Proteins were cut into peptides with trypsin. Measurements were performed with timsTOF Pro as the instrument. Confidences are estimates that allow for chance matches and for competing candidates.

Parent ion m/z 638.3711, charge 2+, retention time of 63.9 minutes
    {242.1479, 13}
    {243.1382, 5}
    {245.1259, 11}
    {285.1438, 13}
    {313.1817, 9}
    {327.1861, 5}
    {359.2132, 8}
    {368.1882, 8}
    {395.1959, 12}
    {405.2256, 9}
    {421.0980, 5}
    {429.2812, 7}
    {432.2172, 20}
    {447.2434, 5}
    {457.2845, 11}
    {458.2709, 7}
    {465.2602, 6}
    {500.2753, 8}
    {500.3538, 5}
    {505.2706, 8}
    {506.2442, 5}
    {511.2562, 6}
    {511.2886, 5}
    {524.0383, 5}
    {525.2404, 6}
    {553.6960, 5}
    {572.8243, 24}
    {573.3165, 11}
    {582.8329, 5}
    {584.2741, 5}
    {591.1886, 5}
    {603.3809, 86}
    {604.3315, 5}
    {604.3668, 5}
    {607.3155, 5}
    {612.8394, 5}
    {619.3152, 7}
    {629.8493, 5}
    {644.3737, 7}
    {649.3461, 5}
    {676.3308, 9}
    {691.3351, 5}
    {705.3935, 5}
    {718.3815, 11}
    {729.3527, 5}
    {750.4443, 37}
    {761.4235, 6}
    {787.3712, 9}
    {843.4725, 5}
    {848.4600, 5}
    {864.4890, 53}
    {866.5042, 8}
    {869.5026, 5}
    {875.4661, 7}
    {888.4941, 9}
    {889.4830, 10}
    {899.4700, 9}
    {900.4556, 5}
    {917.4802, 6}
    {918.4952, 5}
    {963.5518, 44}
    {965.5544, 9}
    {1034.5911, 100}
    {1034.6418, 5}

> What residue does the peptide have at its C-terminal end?
K, lysine.

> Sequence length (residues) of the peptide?
Peptide length = 11 residues.

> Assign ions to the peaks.
1034.5911: y9; 603.3809: y5; 864.4890: y7; 963.5518: y8; 750.4443: y6; 432.2172: AVNF internal; 242.1479: b2; 245.1259: FP internal; 573.3165: y10-17^2; 889.4830: a8; 899.4700: b8-18; 313.1817: b3; 917.4802: b8; 900.4556: b8-17; 629.8493: parent-17^2

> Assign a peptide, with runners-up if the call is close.
1. LQAVNFPFLVK	99%